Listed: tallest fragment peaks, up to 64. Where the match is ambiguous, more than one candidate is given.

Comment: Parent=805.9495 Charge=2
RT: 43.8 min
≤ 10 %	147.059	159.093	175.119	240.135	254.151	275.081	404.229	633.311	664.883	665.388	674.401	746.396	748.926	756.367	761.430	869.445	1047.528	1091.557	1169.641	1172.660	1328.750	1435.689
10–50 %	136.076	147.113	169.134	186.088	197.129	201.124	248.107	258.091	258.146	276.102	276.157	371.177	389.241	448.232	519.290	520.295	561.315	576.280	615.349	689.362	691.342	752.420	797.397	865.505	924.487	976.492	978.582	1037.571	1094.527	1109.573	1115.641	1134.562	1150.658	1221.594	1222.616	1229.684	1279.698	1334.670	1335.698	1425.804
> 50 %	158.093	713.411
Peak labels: y1 +K at 147.113 | y2 +E at 276.157 | y3 +L at 389.241 | y5 +YL at 665.388 | y6 +S at 752.420 | y7 +L at 865.505 | y8 +I at 978.582 | y9 +H at 1115.641 | y10 +G at 1172.660 | y11 +G at 1229.684 | y11 2+ at 615.349 | y12 +V at 1328.750 | y12 2+ at 664.883 | y13 +P at 1425.804 | y13 2+ at 713.411 | y14 2+ +A at 748.926 | b2 +[Carbamidomethyl]-GA at 186.088 | b7 at 633.311 | b8 +I at 746.396 | b11 +LSY at 1109.573 | y2-H2O at 258.146 | b11-H2O at 1091.557 | a2 at 158.093 | int(PV-CO) at 169.134 | int(PV) at 197.129 | int(LS) at 201.124 | int(PVG) at 254.151 | int(PVGGH) at 448.232 | int(PVGGHI) at 561.315 | imm(Y) at 136.076
Suggested sequence: [Carbamidomethyl]-GAPVGGHILSYLLEK, 90%
Precursor mass error: +1.0 ppm; Share of listed intensity explained: 58%; Cleavages seen: 14 of 14; Species: Homo sapiens; Measured neutral mass: 1609.884 Da; Stretches of unproven order: none

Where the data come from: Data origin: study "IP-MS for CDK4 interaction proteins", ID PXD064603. Taxonomy: Homo sapiens. The sample: strain: HEK-293T; material: cells; genotype: Flag empty vector; treatment: anti-Flag immunoprecipitation; time: 48 h after transfection; extract: Flag M2-agarose pull-down, SDS-PAGE. Protease used: trypsin. Instrument: Orbitrap Fusion Lumos, HCD.